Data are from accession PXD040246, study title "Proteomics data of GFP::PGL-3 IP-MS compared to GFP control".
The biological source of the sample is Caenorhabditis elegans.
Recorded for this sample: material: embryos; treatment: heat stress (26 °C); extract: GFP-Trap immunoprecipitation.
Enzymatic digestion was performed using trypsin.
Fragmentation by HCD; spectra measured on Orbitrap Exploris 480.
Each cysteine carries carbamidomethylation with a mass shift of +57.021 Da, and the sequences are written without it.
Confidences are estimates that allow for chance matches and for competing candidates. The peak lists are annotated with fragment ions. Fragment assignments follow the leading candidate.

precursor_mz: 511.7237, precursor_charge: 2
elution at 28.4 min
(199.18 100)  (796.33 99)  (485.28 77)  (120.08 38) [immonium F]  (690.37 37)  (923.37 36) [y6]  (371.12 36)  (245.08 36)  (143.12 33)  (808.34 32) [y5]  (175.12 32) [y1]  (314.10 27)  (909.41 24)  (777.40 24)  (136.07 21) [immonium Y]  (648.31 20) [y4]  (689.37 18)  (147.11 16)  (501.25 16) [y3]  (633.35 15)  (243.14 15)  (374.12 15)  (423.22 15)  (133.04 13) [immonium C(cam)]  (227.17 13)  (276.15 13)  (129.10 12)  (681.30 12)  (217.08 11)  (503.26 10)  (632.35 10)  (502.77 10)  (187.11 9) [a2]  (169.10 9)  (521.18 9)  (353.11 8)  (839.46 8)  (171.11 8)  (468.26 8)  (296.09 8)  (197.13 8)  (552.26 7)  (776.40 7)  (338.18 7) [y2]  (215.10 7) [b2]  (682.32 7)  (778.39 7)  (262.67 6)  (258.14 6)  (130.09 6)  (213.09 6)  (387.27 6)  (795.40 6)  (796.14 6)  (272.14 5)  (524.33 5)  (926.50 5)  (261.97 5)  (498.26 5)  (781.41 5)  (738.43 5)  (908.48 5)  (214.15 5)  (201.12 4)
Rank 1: VDCFYYR, high
Modified residues: only the fixed ones; Elemental formula: C47H63N11O13S; Monoisotopic mass: 1021.4328 Da; Precursor error: +0.1 ppm; Source protein: DUF38 domain-containing protein (CELE_T25E12.6, O45820); Residues: 105-111; Residues the ladder does not order: none